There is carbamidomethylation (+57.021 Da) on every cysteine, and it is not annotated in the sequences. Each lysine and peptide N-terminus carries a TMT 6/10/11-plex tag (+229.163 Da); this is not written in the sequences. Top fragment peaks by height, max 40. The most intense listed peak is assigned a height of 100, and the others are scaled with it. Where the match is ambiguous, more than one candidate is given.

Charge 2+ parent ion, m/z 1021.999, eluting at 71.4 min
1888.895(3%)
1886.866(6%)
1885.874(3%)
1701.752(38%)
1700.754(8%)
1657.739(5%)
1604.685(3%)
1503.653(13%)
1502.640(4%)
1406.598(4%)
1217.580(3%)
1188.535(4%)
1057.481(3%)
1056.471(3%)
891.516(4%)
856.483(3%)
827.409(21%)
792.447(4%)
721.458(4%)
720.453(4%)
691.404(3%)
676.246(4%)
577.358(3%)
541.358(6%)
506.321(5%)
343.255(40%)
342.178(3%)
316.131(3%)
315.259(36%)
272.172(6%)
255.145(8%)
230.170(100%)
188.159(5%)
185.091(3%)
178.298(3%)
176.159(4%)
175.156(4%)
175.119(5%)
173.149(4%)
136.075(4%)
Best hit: LPTPSMMNDYYAASPR
Posterior probability: 90%
Formula: C87[13C]4H140N21[15N]O27S2; Monoisotopic mass: 2041.9804 Da; Neutral mass: 2041.983 Da; Order not fixed by the main ion series: P2-T3, P4-M6, N8-D9, Y10-S14
Peak labels:
- immonium Y, 136.075
- y1, 175.119
- cleaved tag, 230.170
- y2-17, 255.145
- y2, 272.172
- a1, 315.259
- PSM internal, 316.131
- y3-17, 342.178
- b1, 343.255
- b3, 541.358
- PSMMND internal, 676.246
- y7, 827.409
- b6, 856.483
- y9, 1056.471
- y9+i, 1057.481
- y13, 1502.640
- y15, 1700.754

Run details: The study's record names Homo sapiens and Mus musculus. The study identifies ubiquitination substrates of the E3 ligase TRIM2 with ubiquitin-specific proximity labelling and TMT proteomics in transfected HEK293-T cells, maps TMEM106B ubiquitination sites and interactors, and profiles the full proteome of wild type versus TRIM2/TRIM3 double knockout mouse stem cell-derived neurons. The protein sample was treated with trypsin for digestion. Dissociation method: HCD.